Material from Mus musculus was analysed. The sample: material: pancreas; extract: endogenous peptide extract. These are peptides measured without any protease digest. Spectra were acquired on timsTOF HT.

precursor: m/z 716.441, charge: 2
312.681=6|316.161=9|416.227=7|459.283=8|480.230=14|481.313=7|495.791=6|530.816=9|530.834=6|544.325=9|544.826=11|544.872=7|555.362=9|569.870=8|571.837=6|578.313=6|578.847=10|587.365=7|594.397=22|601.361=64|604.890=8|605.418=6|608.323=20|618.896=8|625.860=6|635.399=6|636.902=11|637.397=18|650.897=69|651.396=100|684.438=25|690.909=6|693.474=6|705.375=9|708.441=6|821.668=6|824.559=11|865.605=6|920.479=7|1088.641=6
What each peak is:
- 824.559: y8
- 480.230: b4
- 608.323: b5 +K
- 705.375: b6 +P
- 1088.641: b10
- 544.826: b10 2+
- 601.361: b11 2+ +L
- 650.897: b12 2+ +V
- 316.161: b3-NH3
- 416.227: b4-CH4SO
- 544.325: b5-CH4SO
- 481.313: internal-PGKVV
- 594.397: internal-PGKVVL
- 651.396: b12 2+ isotope
Match: GKFM[Oxidation]KPGKVVLVL (confidence 0.99)
Modified residues: oxidation on M4 | Calculated mass: 1430.8683 Da | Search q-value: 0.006 | Source protein: Large ribosomal subunit protein eL27 (Rpl27, P61358) | Observed mass: 1430.867 Da